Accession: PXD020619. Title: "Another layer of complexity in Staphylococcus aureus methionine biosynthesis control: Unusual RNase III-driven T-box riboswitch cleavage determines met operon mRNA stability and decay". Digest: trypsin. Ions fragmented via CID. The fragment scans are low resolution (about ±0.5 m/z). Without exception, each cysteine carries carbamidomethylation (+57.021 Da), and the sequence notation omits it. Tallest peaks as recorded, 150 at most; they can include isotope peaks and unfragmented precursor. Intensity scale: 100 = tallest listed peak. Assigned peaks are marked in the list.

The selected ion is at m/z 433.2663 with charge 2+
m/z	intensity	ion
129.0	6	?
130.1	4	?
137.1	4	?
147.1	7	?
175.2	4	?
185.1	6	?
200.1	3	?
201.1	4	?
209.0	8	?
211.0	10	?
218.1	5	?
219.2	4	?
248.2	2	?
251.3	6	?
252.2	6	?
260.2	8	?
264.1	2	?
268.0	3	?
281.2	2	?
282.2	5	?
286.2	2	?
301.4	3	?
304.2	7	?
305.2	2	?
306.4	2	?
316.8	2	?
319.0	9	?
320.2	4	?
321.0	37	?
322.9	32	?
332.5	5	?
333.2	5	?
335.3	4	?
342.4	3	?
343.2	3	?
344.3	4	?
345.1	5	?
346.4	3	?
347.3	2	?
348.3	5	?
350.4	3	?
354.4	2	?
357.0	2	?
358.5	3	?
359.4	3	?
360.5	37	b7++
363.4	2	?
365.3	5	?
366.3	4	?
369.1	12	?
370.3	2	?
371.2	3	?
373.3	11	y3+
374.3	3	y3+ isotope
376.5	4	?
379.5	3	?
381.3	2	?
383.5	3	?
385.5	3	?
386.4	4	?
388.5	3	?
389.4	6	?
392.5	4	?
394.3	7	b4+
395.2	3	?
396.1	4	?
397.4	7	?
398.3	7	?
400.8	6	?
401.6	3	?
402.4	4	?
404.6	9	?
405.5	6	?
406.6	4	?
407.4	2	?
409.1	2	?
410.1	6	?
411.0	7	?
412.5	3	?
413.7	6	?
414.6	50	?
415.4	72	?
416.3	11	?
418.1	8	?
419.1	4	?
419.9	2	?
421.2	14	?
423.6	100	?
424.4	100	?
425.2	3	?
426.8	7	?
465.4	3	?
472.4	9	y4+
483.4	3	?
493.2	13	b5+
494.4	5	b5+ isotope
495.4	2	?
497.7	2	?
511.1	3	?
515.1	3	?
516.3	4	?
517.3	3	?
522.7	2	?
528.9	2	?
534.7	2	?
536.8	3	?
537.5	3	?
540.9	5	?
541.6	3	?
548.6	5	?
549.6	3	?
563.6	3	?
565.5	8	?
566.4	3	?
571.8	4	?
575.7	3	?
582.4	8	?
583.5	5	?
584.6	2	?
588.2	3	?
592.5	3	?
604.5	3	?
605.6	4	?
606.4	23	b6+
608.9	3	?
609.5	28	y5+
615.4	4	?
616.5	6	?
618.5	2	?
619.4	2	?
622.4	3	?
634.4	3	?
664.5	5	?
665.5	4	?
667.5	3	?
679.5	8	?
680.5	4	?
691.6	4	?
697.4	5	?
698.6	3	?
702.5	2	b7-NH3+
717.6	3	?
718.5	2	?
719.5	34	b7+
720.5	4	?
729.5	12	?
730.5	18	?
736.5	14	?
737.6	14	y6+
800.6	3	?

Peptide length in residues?
Number of residues: 8.

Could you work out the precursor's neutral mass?
Take the m/z, subtract 1.00728, multiply what remains by 2, and you get 864.518 Da.

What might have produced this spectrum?
GAQHVIIK
Confidence: 99%